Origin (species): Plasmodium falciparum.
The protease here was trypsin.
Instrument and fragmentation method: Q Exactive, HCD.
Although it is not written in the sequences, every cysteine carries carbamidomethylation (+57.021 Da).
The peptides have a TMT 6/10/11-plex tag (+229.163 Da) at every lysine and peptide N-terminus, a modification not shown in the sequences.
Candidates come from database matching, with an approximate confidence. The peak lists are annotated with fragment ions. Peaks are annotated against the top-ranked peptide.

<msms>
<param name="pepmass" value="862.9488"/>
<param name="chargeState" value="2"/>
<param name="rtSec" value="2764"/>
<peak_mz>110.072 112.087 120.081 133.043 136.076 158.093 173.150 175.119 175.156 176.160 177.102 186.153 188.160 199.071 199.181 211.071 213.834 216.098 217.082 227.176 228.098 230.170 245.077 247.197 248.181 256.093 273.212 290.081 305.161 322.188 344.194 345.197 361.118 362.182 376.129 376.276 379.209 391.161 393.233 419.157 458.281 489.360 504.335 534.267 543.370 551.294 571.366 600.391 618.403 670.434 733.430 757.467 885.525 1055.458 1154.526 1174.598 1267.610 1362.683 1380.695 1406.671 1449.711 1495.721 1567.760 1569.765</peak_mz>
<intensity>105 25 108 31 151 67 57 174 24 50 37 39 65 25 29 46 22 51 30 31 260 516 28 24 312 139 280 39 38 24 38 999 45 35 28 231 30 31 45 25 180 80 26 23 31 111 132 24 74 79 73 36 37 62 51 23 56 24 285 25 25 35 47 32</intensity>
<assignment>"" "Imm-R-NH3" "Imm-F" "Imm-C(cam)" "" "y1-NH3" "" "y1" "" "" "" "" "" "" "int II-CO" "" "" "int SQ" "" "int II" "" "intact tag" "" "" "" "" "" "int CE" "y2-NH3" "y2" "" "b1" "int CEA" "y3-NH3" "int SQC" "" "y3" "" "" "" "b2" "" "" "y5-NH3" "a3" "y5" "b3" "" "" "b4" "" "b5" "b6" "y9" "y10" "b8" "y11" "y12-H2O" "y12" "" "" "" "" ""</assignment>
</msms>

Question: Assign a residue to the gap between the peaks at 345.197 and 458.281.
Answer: The gap comes to 113.084. The residue that fits is leucine or isoleucine (L/I), residue mass 113.084.

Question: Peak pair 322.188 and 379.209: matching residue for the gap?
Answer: Gap: 57.021 | Match: glycine (G) | Residue mass: 57.021

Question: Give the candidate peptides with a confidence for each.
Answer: N(deam)IIVSQCEATGFR [confident, 99%]

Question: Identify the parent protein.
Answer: Aminopeptidase N (M1AAP, O96935), residues 312 to 324.

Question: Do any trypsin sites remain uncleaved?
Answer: No site was missed.

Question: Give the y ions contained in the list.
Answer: y1, y2, y3, y5, y9, y10, y11 and y12.